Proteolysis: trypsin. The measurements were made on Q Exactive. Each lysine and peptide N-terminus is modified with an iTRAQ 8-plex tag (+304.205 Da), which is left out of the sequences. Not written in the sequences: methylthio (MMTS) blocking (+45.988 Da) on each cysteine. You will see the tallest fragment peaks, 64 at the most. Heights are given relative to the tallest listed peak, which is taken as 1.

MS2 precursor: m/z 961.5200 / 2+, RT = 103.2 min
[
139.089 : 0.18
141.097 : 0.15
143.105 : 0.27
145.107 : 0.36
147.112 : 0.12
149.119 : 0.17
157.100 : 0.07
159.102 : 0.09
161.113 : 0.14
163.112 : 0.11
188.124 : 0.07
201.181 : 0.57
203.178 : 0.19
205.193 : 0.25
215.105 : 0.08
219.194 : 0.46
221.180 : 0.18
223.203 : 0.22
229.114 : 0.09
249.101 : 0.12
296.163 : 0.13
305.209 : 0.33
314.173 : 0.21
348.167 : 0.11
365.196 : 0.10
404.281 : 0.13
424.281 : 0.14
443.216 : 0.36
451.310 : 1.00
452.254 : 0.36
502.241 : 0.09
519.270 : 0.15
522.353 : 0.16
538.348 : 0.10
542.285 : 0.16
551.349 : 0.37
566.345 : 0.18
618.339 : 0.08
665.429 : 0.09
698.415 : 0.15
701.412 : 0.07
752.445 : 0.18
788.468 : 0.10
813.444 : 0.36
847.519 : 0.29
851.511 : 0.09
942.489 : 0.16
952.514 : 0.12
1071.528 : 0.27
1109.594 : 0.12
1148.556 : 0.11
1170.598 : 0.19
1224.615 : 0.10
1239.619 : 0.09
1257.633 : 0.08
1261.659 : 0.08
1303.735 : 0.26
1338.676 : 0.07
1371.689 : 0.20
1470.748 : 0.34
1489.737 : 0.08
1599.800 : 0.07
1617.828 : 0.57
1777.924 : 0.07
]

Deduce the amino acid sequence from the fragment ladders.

The precursor sits at m/z 961.5200 with charge 2+, so the neutral mass is 1921.025 Da.

y ions: C-terminus first, starting mass water plus a proton (19.018):
y1 451.310: +432.292 = K(+304.21)
y2 566.345: +115.035 = D
y4 752.445: +186.100 = a gap that could be S + V
y5 851.511: +99.066 = V
y7 1109.594: +258.083 = tentatively E + E
y8 1224.615: +115.021 = tentatively D
y9 1371.689: +147.074 = F
y10 1470.748: +99.059 = V
What remains between the final y ion and the whole peptide (MH+)? 451.28 = F with the terminal +304.21

From the N-terminus, the b series, with one proton (1.007) as its origin:
b2 551.349: +550.342 = a gap that could be F + V, after taking off the terminal +304.21
b3 698.415: +147.066 = F
b4 813.444: +115.029 = tentatively D
b5 942.489: +129.045 = E
b6 1071.528: +129.039 = E
b7 1170.598: +99.070 = V
b8 1257.633: +87.035 = S
From the end of the b ladder to the whole peptide (MH+, less water): 646.39 = a gap that this step does not resolve

Joining the ladders at b 1257.633 and y 566.345: 99.06 = V

These steps get as far as FVF<gap 115.029>EEVSVDK, leaving the gaps open.

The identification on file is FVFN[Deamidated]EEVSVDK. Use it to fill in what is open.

115.029 = N[Deamidated] (calculated 115.027)
Total: 1921.029 Da calculated, 1921.025 Da from the precursor.

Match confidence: 99%
Fragment matches: [(451.310, "y1"), (551.349, "b2"), (813.444, "b4"), (1470.748, "y10"), (1071.528, "b6"), (1371.689, "y9"), (1170.598, "b7"), (566.345, "y2"), (752.445, "y4"), (942.489, "b5"), (698.415, "b3"), (424.281, "a1"), (952.514, "p-H2O(2+)"), (1109.594, "y7"), (1224.615, "y8"), (851.511, "y5"), (1239.619, "b8-H2O"), (1257.633, "b8"), (1338.676, "b9-H2O")]